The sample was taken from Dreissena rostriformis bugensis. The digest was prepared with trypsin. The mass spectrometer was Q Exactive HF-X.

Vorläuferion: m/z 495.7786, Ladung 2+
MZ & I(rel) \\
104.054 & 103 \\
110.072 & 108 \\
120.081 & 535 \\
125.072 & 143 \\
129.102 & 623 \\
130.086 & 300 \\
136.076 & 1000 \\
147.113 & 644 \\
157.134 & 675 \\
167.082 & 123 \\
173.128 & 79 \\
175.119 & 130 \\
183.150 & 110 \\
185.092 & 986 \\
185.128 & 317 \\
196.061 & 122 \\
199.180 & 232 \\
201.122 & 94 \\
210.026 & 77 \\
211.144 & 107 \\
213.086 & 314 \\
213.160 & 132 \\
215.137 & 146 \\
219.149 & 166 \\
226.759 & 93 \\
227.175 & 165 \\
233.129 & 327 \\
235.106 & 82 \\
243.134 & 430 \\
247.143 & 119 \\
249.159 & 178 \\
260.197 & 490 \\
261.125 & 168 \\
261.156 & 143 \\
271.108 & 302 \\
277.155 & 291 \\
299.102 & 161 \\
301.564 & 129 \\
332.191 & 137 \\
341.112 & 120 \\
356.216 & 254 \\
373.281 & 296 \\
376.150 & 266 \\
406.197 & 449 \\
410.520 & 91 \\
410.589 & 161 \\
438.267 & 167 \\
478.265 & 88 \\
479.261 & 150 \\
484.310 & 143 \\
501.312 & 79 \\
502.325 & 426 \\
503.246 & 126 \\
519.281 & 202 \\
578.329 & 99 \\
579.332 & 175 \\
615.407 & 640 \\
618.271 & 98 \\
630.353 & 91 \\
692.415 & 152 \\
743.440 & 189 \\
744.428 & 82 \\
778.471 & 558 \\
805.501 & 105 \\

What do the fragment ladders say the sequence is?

Converting the precursor at m/z 495.7786 (2+) to neutral mass gives 989.543 Da.

y series, reading in from the C-terminus, initial value water plus a proton (19.018):
y1 147.113: +128.095 = K
y2 260.197: +113.084 = L/I
y3 373.281: +113.084 = L/I
y4 502.325: +129.044 = E
y5 615.407: +113.082 = L/I
y6 778.471: +163.064 = Y
Whole peptide (MH+) minus the last y ion: 212.08 = a gap (could be D + P, in either order)

The b-ion series, read from the N-terminus, with a start of 1.007 (one proton):
b2 213.086: +212.079 = a gap (could be D + P, in either order)
b3 376.150: +163.064 = Y
b5 618.271: +242.121 = a gap (could be E + L/I, or K + N, or N + Q, in either order)
Last b ion to whole peptide (MH+, less water): 354.27 = unidentified residues

So far the sequence reads [212.079 Da]YLELLK, with masses in place of the unread parts. Each L may be isoleucine.

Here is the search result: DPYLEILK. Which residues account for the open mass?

212.079 Da is DP, whose residues add up to 212.080.
Total: 989.543 Da calculated, 989.543 Da from the precursor.

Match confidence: near certain
Fragment annotation:
Imm-Y: 136.076
a2: 185.092
y1: 147.113
y5: 615.407
y1-H2O: 129.102
y6: 778.471
y2: 260.197
int YLE: 406.197
int LE: 243.134
y4: 502.325
int PY-CO: 233.129
b2: 213.086
y1-NH3: 130.086
y3: 373.281
int YL: 277.155
b3: 376.150
int LEI: 356.216
int IL-CO: 199.180
int YLEI: 519.281
int YL-CO: 249.159
int PY: 261.125
y7++: 438.267
int IL: 227.175
int LE-CO: 215.137
y4-H2O: 484.310
b5: 618.271